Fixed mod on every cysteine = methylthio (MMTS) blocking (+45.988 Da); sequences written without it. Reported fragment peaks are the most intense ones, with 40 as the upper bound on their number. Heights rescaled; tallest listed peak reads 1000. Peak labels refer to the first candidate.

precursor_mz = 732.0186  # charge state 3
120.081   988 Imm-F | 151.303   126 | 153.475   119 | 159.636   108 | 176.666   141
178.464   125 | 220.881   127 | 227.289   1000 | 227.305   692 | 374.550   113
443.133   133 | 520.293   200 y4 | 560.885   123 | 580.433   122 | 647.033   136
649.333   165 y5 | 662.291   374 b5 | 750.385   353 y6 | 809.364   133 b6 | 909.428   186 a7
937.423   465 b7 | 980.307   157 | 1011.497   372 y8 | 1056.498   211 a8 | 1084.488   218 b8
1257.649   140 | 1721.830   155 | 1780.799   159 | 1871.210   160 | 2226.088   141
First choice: REFDNFQFVNFTEIMTR
Conf.: secure
Other possibilities: none found
Theoretical neutral mass: 2193.0313 Da | Intensity explained: 48% | Cleavages seen: 8 of 16 | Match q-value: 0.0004

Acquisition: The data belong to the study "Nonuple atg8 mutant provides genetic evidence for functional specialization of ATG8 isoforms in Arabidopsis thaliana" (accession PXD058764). organism=Arabidopsis thaliana. The sample: strain: Col-0; material: seedlings, 7-day-old; extract: streptavidin pull-down of biotinylated proteins, on-bead trypsin digest. Cleaved with trypsin. Acquisition details: instrument Orbitrap Exploris 480, fragmentation HCD.